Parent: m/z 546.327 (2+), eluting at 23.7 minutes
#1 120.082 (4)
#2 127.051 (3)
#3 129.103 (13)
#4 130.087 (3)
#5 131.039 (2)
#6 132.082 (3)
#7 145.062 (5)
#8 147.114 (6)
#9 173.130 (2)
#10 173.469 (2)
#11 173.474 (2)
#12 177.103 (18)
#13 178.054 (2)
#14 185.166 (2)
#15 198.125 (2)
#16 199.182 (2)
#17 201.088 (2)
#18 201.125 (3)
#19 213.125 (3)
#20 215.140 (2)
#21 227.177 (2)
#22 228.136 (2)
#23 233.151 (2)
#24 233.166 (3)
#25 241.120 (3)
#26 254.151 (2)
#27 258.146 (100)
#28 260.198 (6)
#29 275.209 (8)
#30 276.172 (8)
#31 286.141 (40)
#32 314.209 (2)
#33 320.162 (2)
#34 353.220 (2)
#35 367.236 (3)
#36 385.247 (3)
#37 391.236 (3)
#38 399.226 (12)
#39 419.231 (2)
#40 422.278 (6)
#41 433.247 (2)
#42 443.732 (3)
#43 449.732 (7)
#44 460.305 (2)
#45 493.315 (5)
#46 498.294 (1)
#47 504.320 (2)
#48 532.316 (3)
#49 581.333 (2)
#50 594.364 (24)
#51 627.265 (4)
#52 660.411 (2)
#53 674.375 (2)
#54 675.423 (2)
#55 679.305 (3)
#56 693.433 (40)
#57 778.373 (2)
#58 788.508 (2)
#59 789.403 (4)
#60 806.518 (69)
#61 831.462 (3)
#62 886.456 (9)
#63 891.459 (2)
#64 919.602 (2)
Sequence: [Carbamidomethyl]-DLLVTAFKK
Posterior probability: 0.80
Runners-up: D[Carbamidomethyl]LLVTAFKK - 0.10
Protein: LL-diaminopimelate aminotransferase (dapC, Q1Q3U7); Location: 300-308; Species: Kuenenia stuttgartiensis
Fragment annotation (best match): 120.082 imm. F, 129.103 y1-H2O, 130.087 y1-NH3, 145.062 a1, 147.114 y1, 173.130 internal-VT-CO, 199.182 internal-LL-CO, 201.125 internal-VT, 227.177 internal-LL, 258.146 a2, 275.209 y2, 276.172 internal-FK, 286.141 b2, 314.209 internal-LVT, 320.162 internal-TAF, 385.247 internal-LVTA, 399.226 b3, 419.231 internal-VTAF, 422.278 y3, 460.305 y8(2+), 493.315 y4, 498.294 b4, 581.333 b5-H2O, 594.364 y5, 675.423 y6-H2O, 693.433 y6, 788.508 y7-H2O, 806.518 y7, 919.602 y8

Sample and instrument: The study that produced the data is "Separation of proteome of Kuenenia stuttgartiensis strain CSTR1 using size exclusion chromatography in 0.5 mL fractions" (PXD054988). The sample derives from Candidatus Kuenenia stuttgartensis. Proteins were proteolysed with trypsin. MS instrument: Orbitrap Fusion | fragmentation: HCD.